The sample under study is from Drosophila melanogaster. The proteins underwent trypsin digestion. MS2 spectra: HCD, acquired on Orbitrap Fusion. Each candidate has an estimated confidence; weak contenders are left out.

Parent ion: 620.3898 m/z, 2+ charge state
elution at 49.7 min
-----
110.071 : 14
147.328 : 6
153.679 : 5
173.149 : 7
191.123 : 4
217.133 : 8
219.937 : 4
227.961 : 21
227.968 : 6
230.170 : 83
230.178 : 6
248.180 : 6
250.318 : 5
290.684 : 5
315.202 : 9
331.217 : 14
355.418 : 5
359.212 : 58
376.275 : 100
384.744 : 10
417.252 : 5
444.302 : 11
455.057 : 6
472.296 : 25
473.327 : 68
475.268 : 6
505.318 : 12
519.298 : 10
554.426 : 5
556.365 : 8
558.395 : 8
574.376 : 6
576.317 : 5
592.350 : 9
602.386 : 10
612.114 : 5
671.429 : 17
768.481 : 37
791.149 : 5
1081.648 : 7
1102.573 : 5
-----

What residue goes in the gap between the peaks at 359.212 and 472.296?
The difference is 113.084, which corresponds to leucine or isoleucine (L/I), residue mass 113.084.

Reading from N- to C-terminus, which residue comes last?
Lysine (K).

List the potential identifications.
1. (+229.16)-ELPPTPK(+229.16) [99%]

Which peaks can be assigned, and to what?
376.275: y1+ +K(+229.16)
473.327: y2+ +P
574.376: y3+ +T
671.429: y4+ +P
768.481: y5+ +P
384.744: y5++
359.212: b1+ +(+229.16)-E
472.296: b2+ +L
556.365: y3-H2O+
331.217: a1+
444.302: a2+
230.170: cleaved tag

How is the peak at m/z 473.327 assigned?
The signal at m/z 473.327 is annotated y2+: the last 2 residues (PK), charge 1+.

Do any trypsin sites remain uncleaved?
Zero missed sites.